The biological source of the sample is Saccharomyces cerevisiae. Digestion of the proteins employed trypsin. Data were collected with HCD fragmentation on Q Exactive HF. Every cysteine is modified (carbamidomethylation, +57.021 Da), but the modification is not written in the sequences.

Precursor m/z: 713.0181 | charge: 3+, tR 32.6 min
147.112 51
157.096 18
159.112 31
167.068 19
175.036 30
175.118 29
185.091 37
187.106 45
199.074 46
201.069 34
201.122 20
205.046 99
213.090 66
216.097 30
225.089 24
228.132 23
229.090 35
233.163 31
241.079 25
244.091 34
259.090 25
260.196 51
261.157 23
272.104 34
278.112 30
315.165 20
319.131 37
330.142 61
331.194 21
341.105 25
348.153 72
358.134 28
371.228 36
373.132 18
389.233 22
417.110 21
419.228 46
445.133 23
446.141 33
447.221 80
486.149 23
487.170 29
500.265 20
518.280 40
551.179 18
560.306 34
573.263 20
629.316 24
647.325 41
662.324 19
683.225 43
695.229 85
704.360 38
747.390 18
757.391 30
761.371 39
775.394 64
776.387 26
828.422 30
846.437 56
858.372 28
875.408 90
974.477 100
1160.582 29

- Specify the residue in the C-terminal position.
  Lysine, i.e. K.

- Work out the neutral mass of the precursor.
  M = (m/z − 1.00728) × 3 = 2136.032 Da.

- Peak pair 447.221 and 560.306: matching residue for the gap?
  That is a gap of 113.085, so it matches leucine or isoleucine (L/I) (residue mass 113.084).

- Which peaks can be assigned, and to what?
  y1 147.112 | a2 157.096 | internal SV-28 159.112 | b2 185.091 | internal SV 187.106 | internal LS 201.122 | internal SGA 216.097 | internal NN 229.090 | internal EE-18 241.079 | internal NE 244.091 | internal EE 259.090 | y2 260.196 | y5-18^2 315.165 | b3-18 330.142 | b3 348.153 | internal NNE 358.134 | y3-18 371.228 | internal NEE 373.132 | y3 389.233 | a4 419.228 | b4 447.221 | y4-18 500.265 | y4 518.280 | b5 560.306 | y5-18 629.316 | y5 647.325 | b7 704.360 | b8-18 757.391 | y6 761.371 | b8 775.394 | b9-18 828.422 | b9 846.437 | y7-17 858.372 | y7 875.408 | y8 974.477 | y10 1160.582

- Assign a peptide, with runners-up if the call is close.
  PSYVLSGAAMSVVNNEEELK
Confidence in the match: very high

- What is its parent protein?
  Carbamoyl phosphate synthase arginine-specific large chain (CPA2, P03965), residues 735 to 754.

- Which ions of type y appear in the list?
  y1, y2, y3, y4, y5, y6, y7, y8 and y10.

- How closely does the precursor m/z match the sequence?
  Calculation gives m/z 713.0209, hence an error of -3.9 ppm.